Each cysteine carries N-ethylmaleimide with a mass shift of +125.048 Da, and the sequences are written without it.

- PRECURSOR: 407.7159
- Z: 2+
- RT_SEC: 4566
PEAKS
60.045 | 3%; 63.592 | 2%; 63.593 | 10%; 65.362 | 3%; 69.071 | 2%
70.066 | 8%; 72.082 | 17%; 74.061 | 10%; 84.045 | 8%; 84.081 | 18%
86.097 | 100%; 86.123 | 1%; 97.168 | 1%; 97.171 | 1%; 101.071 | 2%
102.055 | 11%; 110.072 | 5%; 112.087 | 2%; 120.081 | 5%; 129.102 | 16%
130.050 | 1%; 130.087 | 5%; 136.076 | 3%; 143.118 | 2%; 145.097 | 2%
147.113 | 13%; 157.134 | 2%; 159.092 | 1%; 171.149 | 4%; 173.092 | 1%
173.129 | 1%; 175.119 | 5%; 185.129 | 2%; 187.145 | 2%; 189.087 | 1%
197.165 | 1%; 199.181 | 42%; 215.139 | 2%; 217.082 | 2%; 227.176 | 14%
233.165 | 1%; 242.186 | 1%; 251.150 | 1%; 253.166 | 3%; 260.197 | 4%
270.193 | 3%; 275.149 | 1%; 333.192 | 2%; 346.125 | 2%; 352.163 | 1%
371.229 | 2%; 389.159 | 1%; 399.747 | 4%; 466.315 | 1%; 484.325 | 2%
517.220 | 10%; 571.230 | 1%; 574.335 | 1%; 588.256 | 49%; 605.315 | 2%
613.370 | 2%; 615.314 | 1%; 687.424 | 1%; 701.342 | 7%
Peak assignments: [(175.119, "y(1)"), (517.220, "y(4)"), (588.256, "y(5)"), (701.342, "y(6)"), (227.176, "b(2)"), (571.230, "y(5)-NH3"), (199.181, "a(2)"), (157.134, "int LA-CO"), (185.129, "int LA"), (86.097, "L/I immonium"), (112.087, "R-NH3 immonium")]
Leading candidate: LLAGCGR
Estimated confidence: 95%
Share of listed intensity explained: 53%
Backbone bonds with an ion: 4 of 6
Measured neutral mass: 813.417 Da
Order taken from the database: G4-G6

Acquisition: Source species: Drosophila melanogaster. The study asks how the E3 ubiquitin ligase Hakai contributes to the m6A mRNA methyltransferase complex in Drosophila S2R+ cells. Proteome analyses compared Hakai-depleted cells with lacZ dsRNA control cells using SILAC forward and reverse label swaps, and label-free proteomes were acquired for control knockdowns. Conditions of this sample: strain: S2R+; material: cells; genotype: control knockdown (lacZ dsRNA). Enzyme used for proteolysis: trypsin. Instrument and fragmentation method: Q Exactive Plus, HCD.